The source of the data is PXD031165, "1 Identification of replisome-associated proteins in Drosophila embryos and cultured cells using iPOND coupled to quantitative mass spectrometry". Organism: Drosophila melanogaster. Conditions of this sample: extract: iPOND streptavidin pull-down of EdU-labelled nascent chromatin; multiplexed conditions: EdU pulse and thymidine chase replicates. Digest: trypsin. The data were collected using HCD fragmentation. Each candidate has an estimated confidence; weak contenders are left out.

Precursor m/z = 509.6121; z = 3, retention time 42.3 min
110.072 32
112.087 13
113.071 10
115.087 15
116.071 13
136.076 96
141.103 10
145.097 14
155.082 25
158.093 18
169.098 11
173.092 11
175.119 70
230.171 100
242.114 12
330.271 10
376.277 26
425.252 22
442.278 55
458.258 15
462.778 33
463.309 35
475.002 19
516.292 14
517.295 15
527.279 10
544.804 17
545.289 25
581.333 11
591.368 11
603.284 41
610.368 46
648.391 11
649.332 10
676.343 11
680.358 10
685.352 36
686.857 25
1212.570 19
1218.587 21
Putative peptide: [+229.1629]-EEDAK[+229.1629]GTYR
Posterior probability: 0.99
Modified residues: a TMT 6/10/11-plex tag on the N-terminus and a TMT 6/10/11-plex tag on K5
Elemental formula: C60[13C]8H109N15[15N]2O22
Monoisotopic mass: 1525.8142 Da
Protein: Putative mitogen-activated protein kinase 14C (p38c, P83100)
Protein positions: 58-66
Neutral mass: 1525.814 Da
Residues the ladder does not order: E1-D3, A4-K5, T7-Y8
Peak annotations: {"immonium R-17": 112.087, "immonium Y": 136.076, "y(1)-17": 158.093, "y(1)": 175.119, "tag ion": 230.171, "y(6)^2+": 462.778, "b(5)^2+": 516.292, "b(6)^2+": 544.804, "b(3)": 603.284}